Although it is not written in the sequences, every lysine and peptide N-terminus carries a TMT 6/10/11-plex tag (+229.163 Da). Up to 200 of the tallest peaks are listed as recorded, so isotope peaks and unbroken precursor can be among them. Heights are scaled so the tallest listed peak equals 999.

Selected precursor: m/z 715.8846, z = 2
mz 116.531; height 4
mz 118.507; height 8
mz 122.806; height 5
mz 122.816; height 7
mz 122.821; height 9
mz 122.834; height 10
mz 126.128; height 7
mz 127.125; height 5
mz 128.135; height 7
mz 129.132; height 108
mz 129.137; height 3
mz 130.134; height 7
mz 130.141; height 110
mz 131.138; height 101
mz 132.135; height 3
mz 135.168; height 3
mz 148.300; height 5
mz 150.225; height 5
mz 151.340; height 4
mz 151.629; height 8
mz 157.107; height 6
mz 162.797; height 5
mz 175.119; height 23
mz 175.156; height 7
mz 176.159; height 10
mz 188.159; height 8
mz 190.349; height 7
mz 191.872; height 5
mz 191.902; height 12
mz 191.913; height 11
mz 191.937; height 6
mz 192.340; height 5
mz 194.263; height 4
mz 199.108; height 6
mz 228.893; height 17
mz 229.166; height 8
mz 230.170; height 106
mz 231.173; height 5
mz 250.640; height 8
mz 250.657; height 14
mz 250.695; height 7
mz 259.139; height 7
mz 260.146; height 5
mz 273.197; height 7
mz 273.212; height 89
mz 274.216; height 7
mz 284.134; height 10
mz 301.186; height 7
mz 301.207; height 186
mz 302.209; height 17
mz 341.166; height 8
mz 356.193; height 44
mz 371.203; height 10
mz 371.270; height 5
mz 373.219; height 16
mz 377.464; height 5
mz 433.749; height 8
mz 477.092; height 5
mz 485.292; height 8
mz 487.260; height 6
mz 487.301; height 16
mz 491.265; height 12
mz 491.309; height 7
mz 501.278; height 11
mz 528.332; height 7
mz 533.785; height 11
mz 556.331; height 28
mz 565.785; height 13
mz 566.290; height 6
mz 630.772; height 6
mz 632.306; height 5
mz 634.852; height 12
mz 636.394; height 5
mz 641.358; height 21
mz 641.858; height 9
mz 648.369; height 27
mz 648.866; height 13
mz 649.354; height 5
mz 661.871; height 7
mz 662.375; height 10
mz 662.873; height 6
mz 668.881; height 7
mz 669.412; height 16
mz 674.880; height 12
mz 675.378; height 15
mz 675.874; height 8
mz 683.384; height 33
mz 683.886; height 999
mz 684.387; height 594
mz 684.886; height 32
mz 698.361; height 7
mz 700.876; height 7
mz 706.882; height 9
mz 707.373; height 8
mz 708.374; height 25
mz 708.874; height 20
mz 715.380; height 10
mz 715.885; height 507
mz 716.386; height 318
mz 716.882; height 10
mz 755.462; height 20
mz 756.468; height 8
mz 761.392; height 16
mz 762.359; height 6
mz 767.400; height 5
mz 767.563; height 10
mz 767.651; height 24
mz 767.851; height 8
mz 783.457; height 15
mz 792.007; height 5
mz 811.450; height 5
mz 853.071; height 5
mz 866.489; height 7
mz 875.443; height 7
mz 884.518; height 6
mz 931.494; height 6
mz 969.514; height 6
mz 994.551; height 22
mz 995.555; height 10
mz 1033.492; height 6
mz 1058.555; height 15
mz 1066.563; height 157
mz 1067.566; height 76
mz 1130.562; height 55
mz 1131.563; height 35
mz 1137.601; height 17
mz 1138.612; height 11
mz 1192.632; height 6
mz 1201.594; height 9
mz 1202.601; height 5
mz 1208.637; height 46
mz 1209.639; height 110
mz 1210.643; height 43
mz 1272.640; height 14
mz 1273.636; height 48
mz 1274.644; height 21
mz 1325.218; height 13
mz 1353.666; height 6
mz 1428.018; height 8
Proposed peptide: APSALNM(ox)QPTR, confident
Modified residues: oxidation on M7 | Molecular formula: C57[13C]4H104N17[15N]O19S | Mass error: -0.3 ppm | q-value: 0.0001 | Precursor neutral mass: 1429.755 Da | Order not shown by the fragments: P2-S3, P9-T10
Annotated peaks: 175.119: y1 | 373.219: y3 | 501.278: y4 | 762.359: y6 | 875.443: y7 | 1130.562: y10 | 565.785: y10²⁺ | 301.207: b1 | 485.292: b3 | 556.331: b4 | 669.412: b5 | 783.457: b6 | 1058.555: b8 | 157.107: y1-H2O | 259.139: y2-NH3 | 356.193: y3-NH3 | 698.361: y6-CH4SO | 969.514: y9-CH4SO | 1066.563: y10-CH4SO | 533.785: y10-CH4SO²⁺ | 866.489: b7-CH4SO | 994.551: b8-CH4SO | 1137.601: b9-H2O | 273.212: a1 | 528.332: a4 | 755.462: a6 | 683.886: p-CH4SO²⁺ | 706.882: p-H2O²⁺ | 707.373: p-NH3²⁺ | 715.885: p²⁺ | 230.170: tag ion | 126.128: tag reporter | 127.125: tag reporter | 128.135: tag reporter | 129.132: tag reporter | 129.137: tag reporter | 130.134: tag reporter | 130.141: tag reporter | 131.138: tag reporter | 231.173: tag ion isotope | 274.216: a1 isotope | 302.209: b1 isotope | 566.290: y10²⁺ isotope | 684.387: p-CH4SO²⁺ isotope | 684.886: p-CH4SO²⁺ 2nd isotope | 716.386: p²⁺ isotope | 716.882: p²⁺ 2nd isotope | 756.468: a6 isotope | 995.555: b8-CH4SO isotope | 1067.566: y10-CH4SO isotope | 1131.563: y10 isotope | 1138.612: b9-H2O isotope

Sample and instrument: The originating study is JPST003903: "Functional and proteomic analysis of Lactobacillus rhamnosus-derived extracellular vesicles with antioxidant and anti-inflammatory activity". This one is from Lacticaseibacillus rhamnosus. The study compares the proteomes of naturally secreted extracellular vesicles (EVs) and artificially generated cell-derived vesicles (CDVs) from a water kefir isolate of Lactobacillus rhamnosus. The vesicle types were also compared in antioxidant and anti-inflammatory cell assays. Six samples were TMT 6-plex labelled and pooled into one LC-MS/MS run. Experimental condition: strain: BS-Pro-8 (KCTC 15876BP); material: bacterial vesicles (extracellular vesicles and cell-derived vesicles, pooled); method: TMT 6-plex, nano-LC C18, Orbitrap Exploris 480; tmt channels: extracellular vesicles and cell-derived vesicles. Digest: trypsin. The technique used to fragment the peptides was HCD.